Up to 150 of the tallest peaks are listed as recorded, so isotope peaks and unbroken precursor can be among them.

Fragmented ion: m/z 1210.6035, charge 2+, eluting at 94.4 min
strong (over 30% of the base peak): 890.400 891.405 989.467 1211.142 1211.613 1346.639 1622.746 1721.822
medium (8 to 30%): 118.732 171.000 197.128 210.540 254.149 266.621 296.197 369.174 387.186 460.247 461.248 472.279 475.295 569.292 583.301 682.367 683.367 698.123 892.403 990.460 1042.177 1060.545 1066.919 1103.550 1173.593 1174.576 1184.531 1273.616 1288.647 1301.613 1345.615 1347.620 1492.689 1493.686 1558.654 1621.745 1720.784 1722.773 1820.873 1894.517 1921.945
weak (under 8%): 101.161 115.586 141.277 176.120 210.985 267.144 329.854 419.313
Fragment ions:
m/z 369.174: b4-H2O
m/z 387.186: b4
m/z 460.247: y4
m/z 461.248: y4+i
m/z 583.301: b6-H2O
m/z 682.367: b7-H2O
m/z 890.400: y8
m/z 891.405: y8+i
m/z 892.403: y8+2i
m/z 989.467: y9
m/z 1173.593: y11
m/z 1345.615: y13
m/z 1492.689: y14
m/z 1493.686: y14+i
m/z 1621.745: y15
Ranking:
1) LGSEITVVEFGDAIVPSMDGEVR (confidence 90%)
Modifications: none
Theoretical neutral mass: 2419.1941 Da
Mass error: -0.7 ppm
Intensity explained: 39%
Backbone bonds with an ion: 8 of 22
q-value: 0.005
From protein: Dihydrolipoyl dehydrogenase (AXG93_2015s1160, A0A176W2X0)
Stretches of unproven order: L1-E4, I5-V8, G11-D12, A13-I14, P16-D19, G20-R23

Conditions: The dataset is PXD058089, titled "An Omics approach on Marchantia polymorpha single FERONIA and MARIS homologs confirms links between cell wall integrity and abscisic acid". organism=Marchantia polymorpha. Sample details: run type: fraction series; material: thallus with rhizoids; pooled conditions: Tak-1, Tak-2, Mpfer-1, Mpmri-1; extract: strong cation exchange fractionation; fraction: SCX fraction 5. The peptides result from digestion with trypsin. Spectra from Q Exactive Plus, fragmentation method HCD.